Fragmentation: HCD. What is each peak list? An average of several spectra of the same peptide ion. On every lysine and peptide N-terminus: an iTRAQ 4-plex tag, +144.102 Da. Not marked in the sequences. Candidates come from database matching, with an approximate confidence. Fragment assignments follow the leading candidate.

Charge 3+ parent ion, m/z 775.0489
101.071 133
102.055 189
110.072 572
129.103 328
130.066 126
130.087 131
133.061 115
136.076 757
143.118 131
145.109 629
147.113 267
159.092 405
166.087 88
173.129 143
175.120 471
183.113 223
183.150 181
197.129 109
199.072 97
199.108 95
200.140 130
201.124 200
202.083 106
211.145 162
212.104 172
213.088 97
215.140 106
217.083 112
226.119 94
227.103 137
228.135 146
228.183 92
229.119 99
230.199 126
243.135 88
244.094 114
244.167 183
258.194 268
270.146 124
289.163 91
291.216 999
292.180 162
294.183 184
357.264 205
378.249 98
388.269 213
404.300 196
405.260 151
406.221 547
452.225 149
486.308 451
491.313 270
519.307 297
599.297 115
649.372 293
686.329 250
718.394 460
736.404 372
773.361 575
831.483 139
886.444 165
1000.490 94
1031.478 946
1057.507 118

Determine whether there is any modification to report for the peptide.
Modifications to report: none.

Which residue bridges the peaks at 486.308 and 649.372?
The difference is 163.064, which corresponds to tyrosine (Y), residue mass 163.063.

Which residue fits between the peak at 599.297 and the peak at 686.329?
They sit 87.032 apart, and that matches serine (S) (residue mass 87.032).

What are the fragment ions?
mz,ion
102.055,immonium E
136.076,immonium Y
145.109,whole tag
175.120,y(1)
230.199,a(1)
258.194,b(1)
289.163,y(2)
357.264,b(2)
452.225,y(3)
486.308,b(3)
599.297,y(4)
649.372,b(4)
686.329,y(5)
718.394,b(5)-H2O
736.404,b(5)
773.361,y(6)
831.483,b(6)-H2O
886.444,y(7)
1000.490,y(8)
1057.507,y(9)

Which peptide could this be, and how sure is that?
* LVEYSLSSENGNLSSFYNR (99%)

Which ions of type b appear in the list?
b1, b2, b3, b4 and b5.